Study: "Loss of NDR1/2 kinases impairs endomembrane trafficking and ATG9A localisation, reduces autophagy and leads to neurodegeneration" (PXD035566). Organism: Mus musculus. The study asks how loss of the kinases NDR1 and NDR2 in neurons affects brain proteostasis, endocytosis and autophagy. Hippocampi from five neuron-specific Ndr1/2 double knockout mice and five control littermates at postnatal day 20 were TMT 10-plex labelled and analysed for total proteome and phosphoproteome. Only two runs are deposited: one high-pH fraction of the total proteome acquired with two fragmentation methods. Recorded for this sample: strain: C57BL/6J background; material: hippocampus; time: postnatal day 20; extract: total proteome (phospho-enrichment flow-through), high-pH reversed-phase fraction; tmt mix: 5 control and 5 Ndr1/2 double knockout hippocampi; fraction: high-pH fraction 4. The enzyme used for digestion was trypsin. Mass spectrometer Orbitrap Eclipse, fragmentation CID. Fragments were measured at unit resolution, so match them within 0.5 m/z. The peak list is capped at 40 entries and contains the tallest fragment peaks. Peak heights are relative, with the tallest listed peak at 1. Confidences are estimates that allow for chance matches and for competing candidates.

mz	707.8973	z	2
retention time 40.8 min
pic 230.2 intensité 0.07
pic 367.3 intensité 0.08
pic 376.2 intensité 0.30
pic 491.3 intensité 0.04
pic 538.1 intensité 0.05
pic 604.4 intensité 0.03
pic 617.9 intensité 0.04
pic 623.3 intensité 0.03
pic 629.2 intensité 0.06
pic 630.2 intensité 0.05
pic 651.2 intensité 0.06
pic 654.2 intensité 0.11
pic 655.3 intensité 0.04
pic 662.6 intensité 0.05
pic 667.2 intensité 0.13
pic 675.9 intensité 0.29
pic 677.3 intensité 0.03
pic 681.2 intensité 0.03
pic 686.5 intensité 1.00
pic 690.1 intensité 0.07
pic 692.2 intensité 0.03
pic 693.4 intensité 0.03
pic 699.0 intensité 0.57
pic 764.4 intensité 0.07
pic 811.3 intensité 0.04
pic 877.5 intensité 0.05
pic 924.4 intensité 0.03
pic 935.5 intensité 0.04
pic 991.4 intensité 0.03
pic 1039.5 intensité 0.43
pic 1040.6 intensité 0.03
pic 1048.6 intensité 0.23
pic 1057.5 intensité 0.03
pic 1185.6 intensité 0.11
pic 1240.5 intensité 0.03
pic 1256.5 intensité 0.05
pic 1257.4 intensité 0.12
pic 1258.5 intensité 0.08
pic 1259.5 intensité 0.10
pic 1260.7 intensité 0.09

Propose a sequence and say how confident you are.
[TMT6plex]-HGNLC[Carbamidomethyl]LDK[TMT6plex]
Probability correct: 0.99

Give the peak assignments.
367.3 b1; 376.2 y1; 491.3 y2; 538.1 b3; 604.4 y3; 623.3 a4; 651.2 b4; 699.0 p-H2O++; 764.4 y4; 811.3 b5; 877.5 y5; 924.4 b6; 991.4 y6; 1039.5 b7; 1040.6 b7 13C; 1048.6 y7

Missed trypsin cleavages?
No missed cleavages.